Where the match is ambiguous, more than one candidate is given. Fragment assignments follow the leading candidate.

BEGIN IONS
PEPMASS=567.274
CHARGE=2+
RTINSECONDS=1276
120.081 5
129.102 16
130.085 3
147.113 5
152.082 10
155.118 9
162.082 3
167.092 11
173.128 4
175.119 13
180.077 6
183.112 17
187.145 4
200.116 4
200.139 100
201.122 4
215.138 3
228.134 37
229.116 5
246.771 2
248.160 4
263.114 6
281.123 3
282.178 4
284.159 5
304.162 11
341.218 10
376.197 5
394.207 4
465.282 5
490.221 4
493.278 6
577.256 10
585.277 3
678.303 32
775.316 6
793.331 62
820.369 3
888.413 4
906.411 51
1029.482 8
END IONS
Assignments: y_1 +R = 175.119, y_2 +E = 304.162, y_4 +GE = 490.221, y_5 +S = 577.256, y_6 +T = 678.303, y_7 +D = 793.331, y_8 +I = 906.411, b_2 +NL = 228.134, b_3 +I = 341.218, y_7-H2O = 775.316, y_8-H2O = 888.413, a_2 = 200.139, int. ID-CO = 201.122, int. ID = 229.116
Possible identities: {"NLIDTSGEER": 0.99}
Modifications: none; Formula: C45H76N14O20; Theoretical neutral mass: 1132.5360 Da; Intensity explained: 69%; Bond coverage: 7 of 9; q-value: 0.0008; Order taken from the database: N1-L2, G7-E8

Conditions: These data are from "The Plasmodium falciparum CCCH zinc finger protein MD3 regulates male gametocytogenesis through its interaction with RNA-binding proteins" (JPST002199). Experimental condition: organism: Plasmodium falciparum. Protease used: trypsin. Ion dissociation was performed by HCD.